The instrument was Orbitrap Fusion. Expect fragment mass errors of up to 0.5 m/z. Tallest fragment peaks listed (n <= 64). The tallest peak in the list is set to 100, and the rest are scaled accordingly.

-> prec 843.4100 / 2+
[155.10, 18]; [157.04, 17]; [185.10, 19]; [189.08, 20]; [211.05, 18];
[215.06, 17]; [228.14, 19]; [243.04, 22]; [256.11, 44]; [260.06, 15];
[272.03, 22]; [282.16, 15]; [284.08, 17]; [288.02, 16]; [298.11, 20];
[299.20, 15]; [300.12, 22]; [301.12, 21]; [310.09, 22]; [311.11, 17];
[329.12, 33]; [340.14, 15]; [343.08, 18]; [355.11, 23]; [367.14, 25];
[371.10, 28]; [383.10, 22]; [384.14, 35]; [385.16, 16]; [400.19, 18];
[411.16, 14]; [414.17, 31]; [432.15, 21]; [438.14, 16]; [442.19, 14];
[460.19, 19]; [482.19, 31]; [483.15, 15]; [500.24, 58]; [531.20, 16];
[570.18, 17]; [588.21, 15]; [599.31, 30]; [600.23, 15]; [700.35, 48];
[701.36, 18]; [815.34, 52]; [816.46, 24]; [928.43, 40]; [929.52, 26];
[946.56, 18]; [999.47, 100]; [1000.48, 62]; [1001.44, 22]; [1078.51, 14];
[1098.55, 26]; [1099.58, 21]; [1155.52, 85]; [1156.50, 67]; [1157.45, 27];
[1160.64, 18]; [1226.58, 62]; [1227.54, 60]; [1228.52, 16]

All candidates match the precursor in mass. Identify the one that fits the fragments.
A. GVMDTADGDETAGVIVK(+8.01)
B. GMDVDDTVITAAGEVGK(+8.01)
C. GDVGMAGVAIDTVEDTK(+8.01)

The peptide is GDVGMAGVAIDTVEDTK(+8.01) (C).

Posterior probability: 99%
What each peak is:
155.10: y1
256.11: y2
272.03: b3
329.12: b4
371.10: y3
432.15: a5
442.19: b5-H2O
460.19: b5
482.19: y4-H2O
500.24: y4
531.20: b6
570.18: b7-H2O
588.21: b7
599.31: y5
600.23: y5 iso1
700.35: y6
701.36: y6 iso1
815.34: y7
816.46: y7 iso1
928.43: y8
929.52: y8 iso1
999.47: y9
1000.48: y9 iso1
1098.55: y10
1099.58: y10 iso1
1155.52: y11
1156.50: y11 iso1
1226.58: y12
1227.54: y12 iso1